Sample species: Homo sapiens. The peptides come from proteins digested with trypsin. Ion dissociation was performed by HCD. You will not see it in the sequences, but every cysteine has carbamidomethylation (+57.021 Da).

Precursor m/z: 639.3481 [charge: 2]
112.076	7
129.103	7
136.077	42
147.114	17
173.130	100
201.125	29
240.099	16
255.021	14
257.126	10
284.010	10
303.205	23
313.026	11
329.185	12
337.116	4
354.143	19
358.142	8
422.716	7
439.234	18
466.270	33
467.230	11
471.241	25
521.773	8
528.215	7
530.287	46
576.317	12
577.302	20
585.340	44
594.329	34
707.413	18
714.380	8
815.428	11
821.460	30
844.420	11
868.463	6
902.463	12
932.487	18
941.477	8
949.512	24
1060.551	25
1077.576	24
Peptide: SIQQNIQYKR - strong
Modifications: none
Chemical formula: C55H92N18O17
Error: -5.6 ppm
Share of listed intensity explained: 54%
Bonds covered: 6 of 9
Protein match: Nuclear receptor subfamily 1 group D member 1 (NR1D1, P20393)
Residues: 159-168
Neutral mass: 1276.682 Da
Interpreted peaks:
173.130 → a2
136.077 → Y immonium
594.329 → y4
466.270 → y3
821.460 → y6
201.125 → b2
1060.551 → y8-NH3
1077.576 → y8
949.512 → y7
577.302 → y4-NH3
707.413 → y5
439.234 → b4-H2O
932.487 → y7-NH3
329.185 → b3